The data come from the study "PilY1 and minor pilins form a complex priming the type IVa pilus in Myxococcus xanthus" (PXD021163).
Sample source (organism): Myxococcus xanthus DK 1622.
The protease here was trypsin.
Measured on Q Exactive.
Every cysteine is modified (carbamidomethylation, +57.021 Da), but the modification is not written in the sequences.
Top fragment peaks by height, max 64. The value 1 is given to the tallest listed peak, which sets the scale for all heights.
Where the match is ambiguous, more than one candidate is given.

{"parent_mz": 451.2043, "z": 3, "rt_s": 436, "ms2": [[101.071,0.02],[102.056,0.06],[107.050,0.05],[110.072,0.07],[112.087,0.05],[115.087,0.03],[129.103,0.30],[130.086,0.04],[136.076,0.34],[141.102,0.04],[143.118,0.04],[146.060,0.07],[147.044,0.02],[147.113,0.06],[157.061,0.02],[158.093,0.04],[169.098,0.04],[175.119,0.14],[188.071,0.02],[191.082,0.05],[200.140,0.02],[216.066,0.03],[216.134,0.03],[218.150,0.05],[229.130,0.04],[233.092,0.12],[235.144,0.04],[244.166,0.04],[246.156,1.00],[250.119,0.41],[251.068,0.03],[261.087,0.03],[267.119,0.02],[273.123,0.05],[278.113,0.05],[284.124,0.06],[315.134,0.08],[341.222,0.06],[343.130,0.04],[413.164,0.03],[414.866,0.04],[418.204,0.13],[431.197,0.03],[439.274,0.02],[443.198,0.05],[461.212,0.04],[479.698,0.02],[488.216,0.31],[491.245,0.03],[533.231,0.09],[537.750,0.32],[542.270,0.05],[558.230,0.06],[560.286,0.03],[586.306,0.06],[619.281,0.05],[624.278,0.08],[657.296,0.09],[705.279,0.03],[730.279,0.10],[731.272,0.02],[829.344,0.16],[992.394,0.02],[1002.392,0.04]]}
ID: NYVNRGDN[Deamidated]GDAR
Probability: 99%
Modified residues: deamidation on N8
Formula: C53H82N20O22
Calculated monoisotopic mass: 1350.5913 Da
Mass error: -0.1 ppm
Matched intensity: 57%
Cleavages seen: 9 of 11
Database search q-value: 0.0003
Source protein: Peptidyl-dipeptidase Dcp (dcp, Q1DA16)
Protein's organism: Myxococcus xanthus
Neutral mass: 1350.591 Da
Matched peaks: {"246.156": "y2", "250.119": "a2", "136.076": "imm Y", "537.750": "y10(2+)", "488.216": "y9(2+)", "175.119": "y1", "418.204": "y4", "533.231": "y5", "443.198": "NRGD internal", "278.113": "b2", "112.087": "imm R-NH3", "619.281": "y11(2+)", "229.130": "y2-NH3", "158.093": "y1-NH3", "705.279": "y7", "261.087": "b2-NH3", "431.197": "y8(2+)", "479.698": "y9-NH3(2+)", "267.119": "y5(2+)"}